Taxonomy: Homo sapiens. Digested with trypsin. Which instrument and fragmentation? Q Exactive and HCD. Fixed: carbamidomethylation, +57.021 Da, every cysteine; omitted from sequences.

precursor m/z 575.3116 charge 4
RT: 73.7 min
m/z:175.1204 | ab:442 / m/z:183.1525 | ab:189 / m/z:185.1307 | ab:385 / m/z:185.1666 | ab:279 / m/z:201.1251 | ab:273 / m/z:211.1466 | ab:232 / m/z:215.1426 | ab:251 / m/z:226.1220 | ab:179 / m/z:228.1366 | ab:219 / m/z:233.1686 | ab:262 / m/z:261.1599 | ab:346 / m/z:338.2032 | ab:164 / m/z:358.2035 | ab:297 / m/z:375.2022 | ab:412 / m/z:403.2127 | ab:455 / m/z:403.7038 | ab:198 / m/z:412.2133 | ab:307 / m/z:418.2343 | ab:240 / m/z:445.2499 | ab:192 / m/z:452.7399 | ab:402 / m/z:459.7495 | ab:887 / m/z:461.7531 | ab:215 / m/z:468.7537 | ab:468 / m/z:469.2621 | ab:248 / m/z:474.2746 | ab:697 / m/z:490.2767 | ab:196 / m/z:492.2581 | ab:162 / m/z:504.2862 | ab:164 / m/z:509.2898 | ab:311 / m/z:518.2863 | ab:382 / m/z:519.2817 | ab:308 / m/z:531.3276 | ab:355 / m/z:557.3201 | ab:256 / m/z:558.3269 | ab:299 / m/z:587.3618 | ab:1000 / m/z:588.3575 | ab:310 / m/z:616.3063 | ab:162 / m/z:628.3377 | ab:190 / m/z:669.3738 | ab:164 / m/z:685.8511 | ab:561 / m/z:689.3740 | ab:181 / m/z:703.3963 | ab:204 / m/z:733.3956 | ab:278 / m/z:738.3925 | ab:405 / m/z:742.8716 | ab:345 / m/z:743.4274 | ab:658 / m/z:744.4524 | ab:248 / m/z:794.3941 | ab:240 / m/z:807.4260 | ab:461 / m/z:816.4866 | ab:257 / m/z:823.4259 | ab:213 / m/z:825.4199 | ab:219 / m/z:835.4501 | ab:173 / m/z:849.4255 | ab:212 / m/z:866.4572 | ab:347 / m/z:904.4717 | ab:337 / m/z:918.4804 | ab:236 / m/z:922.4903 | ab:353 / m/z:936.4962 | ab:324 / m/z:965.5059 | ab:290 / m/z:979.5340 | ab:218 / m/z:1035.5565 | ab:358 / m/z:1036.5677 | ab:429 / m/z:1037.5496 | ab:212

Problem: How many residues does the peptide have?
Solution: Length: 20 residues.

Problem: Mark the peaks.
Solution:
- 261.16: y2
- 375.20: y3
- 474.27: y4
- 587.36: y5
- 703.40: b6
- 816.49: b7
- 979.53: b8
- 490.28: b8++
- 628.34: b10++
- 685.85: b11++
- 742.87: b12++
- 904.47: b16-NH3++
- 228.14: internal-AGV

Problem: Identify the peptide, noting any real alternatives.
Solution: RKDGVFLYFEDNAGVIVNNK
ID confidence: 99%

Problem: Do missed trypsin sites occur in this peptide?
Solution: The number of missed sites is 2: after R1 and K2.

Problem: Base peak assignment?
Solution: m/z 587.3618 represents y5, namely the last 5 residues (IVNNK), charge 1+.